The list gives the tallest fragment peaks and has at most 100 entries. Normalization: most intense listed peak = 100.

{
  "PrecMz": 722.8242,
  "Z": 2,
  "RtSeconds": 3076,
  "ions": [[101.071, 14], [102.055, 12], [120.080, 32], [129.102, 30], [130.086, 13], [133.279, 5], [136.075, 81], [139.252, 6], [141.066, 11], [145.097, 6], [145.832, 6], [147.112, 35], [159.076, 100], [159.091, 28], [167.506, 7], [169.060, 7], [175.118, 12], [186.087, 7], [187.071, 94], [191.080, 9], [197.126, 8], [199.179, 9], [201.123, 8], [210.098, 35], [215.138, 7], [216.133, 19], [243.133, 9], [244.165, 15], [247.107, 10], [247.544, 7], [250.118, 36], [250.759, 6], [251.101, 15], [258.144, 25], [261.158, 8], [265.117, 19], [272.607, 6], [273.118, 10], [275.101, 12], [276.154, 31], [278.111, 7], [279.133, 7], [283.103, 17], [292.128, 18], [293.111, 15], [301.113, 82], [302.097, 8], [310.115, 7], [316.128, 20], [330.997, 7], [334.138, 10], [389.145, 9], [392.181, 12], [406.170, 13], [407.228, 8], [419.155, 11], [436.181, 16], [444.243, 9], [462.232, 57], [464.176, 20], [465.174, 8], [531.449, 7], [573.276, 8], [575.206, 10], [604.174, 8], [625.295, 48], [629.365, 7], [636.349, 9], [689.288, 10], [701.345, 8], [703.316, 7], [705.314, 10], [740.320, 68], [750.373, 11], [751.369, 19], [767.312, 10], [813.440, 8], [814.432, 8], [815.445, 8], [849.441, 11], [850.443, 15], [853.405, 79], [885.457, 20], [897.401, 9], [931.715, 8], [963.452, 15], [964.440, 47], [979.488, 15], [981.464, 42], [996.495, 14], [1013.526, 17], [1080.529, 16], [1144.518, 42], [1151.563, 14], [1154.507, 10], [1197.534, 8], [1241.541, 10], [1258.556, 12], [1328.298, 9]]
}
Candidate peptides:
1. DANYQLDYWEK: high
Modifications: none | Calculated mass: 1443.6307 Da | Precursor mass error: +2.2 ppm | From protein: Glyoxylate reductase/hydroxypyruvate reductase (LOC116287637, A0A6P8H3Z9) | Measured neutral mass: 1443.634 Da | Stretches of unproven order: D1-A2
Fragment annotation: 101.071 immonium Q, 102.055 immonium E, 129.102 y1-H2O, 130.086 y1-NH3, 136.075 immonium Y, 147.112 y1, 159.076 a2, 159.091 immonium W, 169.060 b2-H2O, 186.087 int AN, 187.071 b2, 250.118 int NY-CO, 258.144 y2-H2O, 273.118 a3, 276.154 y2, 278.111 int NY, 283.103 b3-H2O, 292.128 int YQ, 301.113 b3, 316.128 int WE, 392.181 int LDY, 406.170 int NYQ, 436.181 a4, 462.232 y3, 464.176 b4, 465.174 int DYW, 575.206 b5-NH3, 625.295 y4, 705.314 b6, 740.320 y5, 853.405 y6, 963.452 y7-H2O, 964.440 y7-NH3, 981.464 y7, 1144.518 y8, 1241.541 y9-NH3

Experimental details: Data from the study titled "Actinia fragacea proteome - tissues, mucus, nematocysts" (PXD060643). Source species: Actinia fragacea. The protease used was trypsin. The instrument in this experiment was Q Exactive HF.